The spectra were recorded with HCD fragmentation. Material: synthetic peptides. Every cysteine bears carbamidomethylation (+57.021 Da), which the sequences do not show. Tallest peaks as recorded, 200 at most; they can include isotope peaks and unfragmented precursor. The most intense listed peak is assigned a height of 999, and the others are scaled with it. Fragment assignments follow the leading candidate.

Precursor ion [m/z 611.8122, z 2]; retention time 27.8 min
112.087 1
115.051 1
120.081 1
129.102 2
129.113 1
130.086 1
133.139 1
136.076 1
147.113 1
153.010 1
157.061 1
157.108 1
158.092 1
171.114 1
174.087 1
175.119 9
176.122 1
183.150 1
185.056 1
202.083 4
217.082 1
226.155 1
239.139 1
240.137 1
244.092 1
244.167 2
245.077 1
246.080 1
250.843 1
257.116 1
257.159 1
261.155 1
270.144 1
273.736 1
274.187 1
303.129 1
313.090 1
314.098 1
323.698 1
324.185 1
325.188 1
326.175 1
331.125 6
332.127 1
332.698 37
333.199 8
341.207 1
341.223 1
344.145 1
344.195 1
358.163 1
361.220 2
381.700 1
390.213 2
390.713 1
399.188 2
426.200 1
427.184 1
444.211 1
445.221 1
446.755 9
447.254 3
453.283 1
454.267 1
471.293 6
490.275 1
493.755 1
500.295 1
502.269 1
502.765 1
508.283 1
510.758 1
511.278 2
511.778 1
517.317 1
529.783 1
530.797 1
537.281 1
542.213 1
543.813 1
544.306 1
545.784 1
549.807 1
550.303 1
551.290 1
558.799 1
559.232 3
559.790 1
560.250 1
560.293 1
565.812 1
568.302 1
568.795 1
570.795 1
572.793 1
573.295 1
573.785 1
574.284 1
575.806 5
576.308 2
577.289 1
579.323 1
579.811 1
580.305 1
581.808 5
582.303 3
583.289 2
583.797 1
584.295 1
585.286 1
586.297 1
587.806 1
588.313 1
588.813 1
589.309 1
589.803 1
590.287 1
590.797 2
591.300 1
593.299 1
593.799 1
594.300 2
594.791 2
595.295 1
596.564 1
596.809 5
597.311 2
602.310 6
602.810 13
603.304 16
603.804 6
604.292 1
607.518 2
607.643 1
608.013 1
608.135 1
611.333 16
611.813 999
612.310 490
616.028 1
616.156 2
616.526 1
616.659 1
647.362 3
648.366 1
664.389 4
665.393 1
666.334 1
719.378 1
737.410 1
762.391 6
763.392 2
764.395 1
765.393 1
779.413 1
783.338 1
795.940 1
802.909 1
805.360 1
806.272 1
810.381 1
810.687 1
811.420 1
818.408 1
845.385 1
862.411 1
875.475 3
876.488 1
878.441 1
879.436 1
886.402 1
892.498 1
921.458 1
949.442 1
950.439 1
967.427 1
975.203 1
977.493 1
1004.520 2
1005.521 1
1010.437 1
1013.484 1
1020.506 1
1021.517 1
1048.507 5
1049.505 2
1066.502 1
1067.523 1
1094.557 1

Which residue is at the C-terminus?
It is arginine (R).

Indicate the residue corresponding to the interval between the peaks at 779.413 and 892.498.
The distance between the peaks is 113.085, which fits the residue mass of leucine or isoleucine (L/I), 113.084.

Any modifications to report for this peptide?
No, none to report.

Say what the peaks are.
175.119 -> y1, 274.187 -> y2, 361.220 -> y3, 517.317 -> y4, 664.389 -> y5, 332.698 -> y5 2+, 779.413 -> y6, 390.213 -> y6 2+, 892.498 -> y7, 446.755 -> y7 2+, 511.278 -> y8 2+, 568.302 -> y9 2+, 202.083 -> b2, 331.125 -> b3, 444.211 -> b4, 559.232 -> b5, 862.411 -> b7, 949.442 -> b8, 1048.507 -> b9, 157.108 -> y1-H2O, 158.092 -> y1-NH3, 257.159 -> y2-NH3, 344.195 -> y3-NH3, 500.295 -> y4-NH3, 647.362 -> y5-NH3, 323.698 -> y5-H2O 2+, 324.185 -> y5-NH3 2+, 762.391 -> y6-NH3, 381.700 -> y6-NH3 2+, 875.475 -> y7-NH3, 1004.520 -> y8-NH3, 502.269 -> y8-H2O 2+, 559.790 -> y9-NH3 2+, 185.056 -> b2-NH3, 314.098 -> b3-NH3, 426.200 -> b4-H2O, 427.184 -> b4-NH3, 542.213 -> b5-NH3, 845.385 -> b7-NH3, 174.087 -> a2, 303.129 -> a3, 1020.506 -> a9, 602.810 -> prec-H2O 2+, 603.304 -> prec-NH3 2+, 611.813 -> prec 2+, 244.092 -> NE internal, 358.163 -> ELD internal, 490.275 -> FRSV internal, 112.087 -> imm(R-NH3), 120.081 -> imm(F), 129.113 -> imm(R), 176.122 -> y1 isotope, 332.127 -> b3 isotope, 333.199 -> y5 2+ isotope, 390.713 -> y6 2+ isotope, 447.254 -> y7 2+ isotope, 511.778 -> y8 2+ isotope, 560.293 -> y9-NH3 2+ isotope, 603.804 -> prec-NH3 2+ isotope, 612.310 -> prec 2+ isotope, 648.366 -> y5-NH3 isotope, 665.393 -> y5 isotope, 763.392 -> y6-NH3 isotope, 764.395 -> y6-NH3 2nd isotope, 765.393 -> y6-NH3 3rd isotope, 950.439 -> b8 isotope, 1005.521 -> y8-NH3 isotope, 1021.517 -> a9 isotope, 1049.505 -> b9 isotope

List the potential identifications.
SNELDFRSVR
ID confidence: 0.99